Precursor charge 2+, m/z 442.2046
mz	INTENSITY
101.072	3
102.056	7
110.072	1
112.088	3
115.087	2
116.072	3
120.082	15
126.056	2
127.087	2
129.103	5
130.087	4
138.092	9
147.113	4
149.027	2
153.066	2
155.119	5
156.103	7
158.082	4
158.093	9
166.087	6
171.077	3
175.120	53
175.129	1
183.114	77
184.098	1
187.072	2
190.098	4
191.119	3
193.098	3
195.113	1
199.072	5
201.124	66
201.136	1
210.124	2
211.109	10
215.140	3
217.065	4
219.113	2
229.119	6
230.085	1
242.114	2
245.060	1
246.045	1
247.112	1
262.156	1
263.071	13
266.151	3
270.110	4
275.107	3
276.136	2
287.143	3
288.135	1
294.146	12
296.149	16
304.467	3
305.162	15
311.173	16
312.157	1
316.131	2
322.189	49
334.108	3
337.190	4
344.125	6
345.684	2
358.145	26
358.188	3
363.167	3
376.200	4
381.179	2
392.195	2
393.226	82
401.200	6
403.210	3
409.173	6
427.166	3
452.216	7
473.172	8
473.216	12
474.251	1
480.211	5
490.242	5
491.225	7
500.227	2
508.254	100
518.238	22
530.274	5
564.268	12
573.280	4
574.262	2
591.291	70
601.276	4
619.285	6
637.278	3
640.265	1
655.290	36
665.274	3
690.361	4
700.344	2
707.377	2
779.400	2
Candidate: EVM(ox)DAFR (prob. 99%)
Theoretical neutral mass: 882.3906 Da; Bonds covered: 5 of 6; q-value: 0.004; Protein match: Crp/Fnr family transcriptional regulator (FJR39_20520, A0ACC7SAJ8); Protein's organism: Dolichospermum flos-aquae; Precursor neutral mass: 882.395 Da
Fragment matches: 508.254 [y4]; 393.226 [y3]; 591.291 [y5-64]; 201.124 [a2]; 175.120 [y1]; 322.189 [y2]; 655.290 [y5]; 358.145 [b3-18]; 305.162 [y2-17]; 120.082 [immonium F]; 263.071 [internal M(ox)D]; 211.109 [b2-18]; 158.093 [y1-17]; 473.172 [b4-18]; 102.056 [a1]; 491.225 [y4-17]; 229.119 [b2]; 490.242 [y4-18]; 690.361 [y6-64]; 376.200 [y3-17]; 334.108 [internal M(ox)DA]; 112.088 [immonium R-17]; 191.119 [internal AF-28]; 637.278 [y5-18]; 187.072 [internal DA]; 219.113 [internal AF]; 247.112 [internal VM(ox)]; 312.157 [b3-64]

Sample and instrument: Sample from Dolichospermum flos-aquae 04-10. The sample: material: purified gas vesicles; treatment: cross-linker DSSO. Digestion: trypsin. Acquisition: HCD on Q Exactive HF.